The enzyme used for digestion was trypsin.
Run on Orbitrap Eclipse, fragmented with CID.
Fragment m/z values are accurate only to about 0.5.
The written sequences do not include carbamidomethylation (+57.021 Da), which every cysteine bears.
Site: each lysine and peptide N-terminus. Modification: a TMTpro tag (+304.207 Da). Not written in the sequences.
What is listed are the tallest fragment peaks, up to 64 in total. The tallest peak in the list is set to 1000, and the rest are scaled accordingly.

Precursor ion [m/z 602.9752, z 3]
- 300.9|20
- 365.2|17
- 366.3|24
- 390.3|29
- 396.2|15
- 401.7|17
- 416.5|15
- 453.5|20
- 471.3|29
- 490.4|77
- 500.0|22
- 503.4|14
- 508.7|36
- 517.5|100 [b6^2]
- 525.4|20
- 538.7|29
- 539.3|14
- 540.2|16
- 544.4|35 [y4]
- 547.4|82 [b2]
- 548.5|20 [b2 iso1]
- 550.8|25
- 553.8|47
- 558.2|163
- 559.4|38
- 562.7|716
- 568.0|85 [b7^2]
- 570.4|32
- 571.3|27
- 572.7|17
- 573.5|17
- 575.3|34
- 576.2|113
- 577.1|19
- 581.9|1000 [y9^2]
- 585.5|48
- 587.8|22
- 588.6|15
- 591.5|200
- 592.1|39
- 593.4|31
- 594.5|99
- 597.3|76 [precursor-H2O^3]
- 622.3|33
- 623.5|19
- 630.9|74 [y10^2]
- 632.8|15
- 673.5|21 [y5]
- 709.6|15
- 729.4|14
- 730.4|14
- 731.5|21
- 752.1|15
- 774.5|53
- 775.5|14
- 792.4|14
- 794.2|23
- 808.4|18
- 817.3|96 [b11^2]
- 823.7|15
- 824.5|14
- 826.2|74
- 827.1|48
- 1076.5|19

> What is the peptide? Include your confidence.
NQPM(+15.99)NQTEQQLR
Reliability: firm, 99%
Lower-ranked matches: n/a

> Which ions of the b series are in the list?
b2, b6, b7 and b11.

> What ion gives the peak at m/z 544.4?
The peak at m/z 544.4 is assigned to y4, which represents the last 4 residues (QQLR), charge 1+.

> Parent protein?
Crp/Fnr family transcriptional regulator (DEJ46_12835, A0A5P2ASQ0), residues 276 to 287; number of other genes with the same peptide: 4.